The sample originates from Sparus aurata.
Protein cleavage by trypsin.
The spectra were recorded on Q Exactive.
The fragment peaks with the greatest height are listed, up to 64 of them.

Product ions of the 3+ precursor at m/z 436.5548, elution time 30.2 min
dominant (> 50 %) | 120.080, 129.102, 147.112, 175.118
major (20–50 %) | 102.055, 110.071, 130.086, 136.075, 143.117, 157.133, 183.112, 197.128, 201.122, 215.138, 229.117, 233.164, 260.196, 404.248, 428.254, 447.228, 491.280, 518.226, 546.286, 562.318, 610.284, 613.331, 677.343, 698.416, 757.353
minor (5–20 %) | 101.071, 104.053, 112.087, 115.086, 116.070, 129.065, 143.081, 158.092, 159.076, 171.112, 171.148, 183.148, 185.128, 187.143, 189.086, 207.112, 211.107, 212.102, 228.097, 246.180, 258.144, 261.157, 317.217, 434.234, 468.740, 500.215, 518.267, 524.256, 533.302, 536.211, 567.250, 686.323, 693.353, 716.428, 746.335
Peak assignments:
mz,ion
147.112,y1+
246.180,y2+
317.217,y3+
404.248,y4+
491.280,y5+
562.318,y6+
677.343,y7+
518.226,b4+
746.335,b6+
129.102,y1-H2O+
130.086,y1-NH3+
500.215,b4-H2O+
258.144,internal-SAV
102.055,immonium E
104.053,immonium M
Top hit: KMEEIDASSAVK
ID confidence: very high, 99%
Alternative assignments: n/a
Calculated mass: 1306.6439 Da
Share of listed intensity explained: 33%
Bonds covered: 8 of 11
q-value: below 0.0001
Source protein: TAR DNA-binding protein 43 (TARDBP, A0A671WC67)